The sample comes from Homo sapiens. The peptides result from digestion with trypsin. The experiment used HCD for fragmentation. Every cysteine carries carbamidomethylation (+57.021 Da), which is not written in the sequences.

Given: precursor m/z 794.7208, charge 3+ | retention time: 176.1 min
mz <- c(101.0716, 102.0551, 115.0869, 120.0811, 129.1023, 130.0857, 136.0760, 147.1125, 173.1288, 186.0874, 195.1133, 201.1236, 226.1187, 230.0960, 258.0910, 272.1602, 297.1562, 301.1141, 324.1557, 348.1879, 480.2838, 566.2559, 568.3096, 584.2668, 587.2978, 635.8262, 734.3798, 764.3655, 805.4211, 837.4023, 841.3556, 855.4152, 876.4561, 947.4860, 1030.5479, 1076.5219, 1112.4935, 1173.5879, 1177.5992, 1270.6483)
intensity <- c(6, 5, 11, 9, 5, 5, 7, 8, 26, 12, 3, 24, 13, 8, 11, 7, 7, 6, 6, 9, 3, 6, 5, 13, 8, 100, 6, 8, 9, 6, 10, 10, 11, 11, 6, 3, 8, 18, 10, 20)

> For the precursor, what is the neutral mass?
Result 2381.141 Da; calc: (m/z − 1.00728) × 3.

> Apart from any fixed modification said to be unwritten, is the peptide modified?
Modifications to report: none.

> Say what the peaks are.
147.1125 y1
348.1879 y4
734.3798 y7
805.4211 y8
876.4561 y9
947.4860 y10
1076.5219 y11
1173.5879 y12
587.2978 y12^2+
1270.6483 y13
635.8262 y13^2+
764.3655 y15^2+
201.1236 b2
272.1602 b3
568.3096 b6
855.4152 b9
1112.4935 b11
129.1023 y1-H2O
130.0857 y1-NH3
837.4023 b9-H2O
173.1288 a2
195.1133 int. PP
226.1187 int. PQ
230.0960 int. PC-CO
258.0910 int. PC
297.1562 int. APQ
324.1557 int. PPE
584.2668 int. PQAGTE
101.0716 Imm-Q
102.0551 Imm-E

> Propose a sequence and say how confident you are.
SLAPQAGTEPCPPEAAACLLGGSK - 99%